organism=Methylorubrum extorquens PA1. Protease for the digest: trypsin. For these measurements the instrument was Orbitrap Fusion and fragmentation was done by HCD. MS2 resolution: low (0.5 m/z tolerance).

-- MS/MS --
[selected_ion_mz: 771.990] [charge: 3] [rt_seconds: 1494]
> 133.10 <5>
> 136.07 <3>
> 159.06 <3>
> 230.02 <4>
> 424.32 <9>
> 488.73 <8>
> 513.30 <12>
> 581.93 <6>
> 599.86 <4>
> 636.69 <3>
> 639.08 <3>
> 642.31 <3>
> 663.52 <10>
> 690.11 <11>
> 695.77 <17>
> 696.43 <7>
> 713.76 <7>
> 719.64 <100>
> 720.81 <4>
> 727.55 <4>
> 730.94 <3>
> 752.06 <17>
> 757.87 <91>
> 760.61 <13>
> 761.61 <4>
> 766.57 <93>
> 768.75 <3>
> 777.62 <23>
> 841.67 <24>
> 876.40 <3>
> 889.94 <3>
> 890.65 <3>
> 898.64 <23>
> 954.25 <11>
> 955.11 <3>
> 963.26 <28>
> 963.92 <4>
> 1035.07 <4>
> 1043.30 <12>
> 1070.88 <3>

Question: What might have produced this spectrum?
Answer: (carb)-DAC(cam)ENKDIYGEEGQGNC(cam)RR
Certainty: 0.85

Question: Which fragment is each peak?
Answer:
136.07 → Imm-Y
159.06 → b1
230.02 → b2
424.32 → y7^2+
488.73 → y8^2+
581.93 → y10^2+
663.52 → y11^2+
695.77 → y17^3+
719.64 → y18^3+ or y12^2+
777.62 → y13^2+
841.67 → y14^2+
876.40 → b7
898.64 → y15^2+
954.25 → y16-H2O^2+ or y16-NH3^2+
963.26 → y16^2+
1043.30 → y17^2+

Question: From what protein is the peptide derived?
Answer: Uncharacterized protein (BK022_09030, A0A1S1P5I4), residues 59 to 77.

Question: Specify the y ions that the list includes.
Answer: y7, y8, y10, y11, y13, y14, y15, y16 and y17.

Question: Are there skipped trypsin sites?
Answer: 2 missed, following K6 and R18.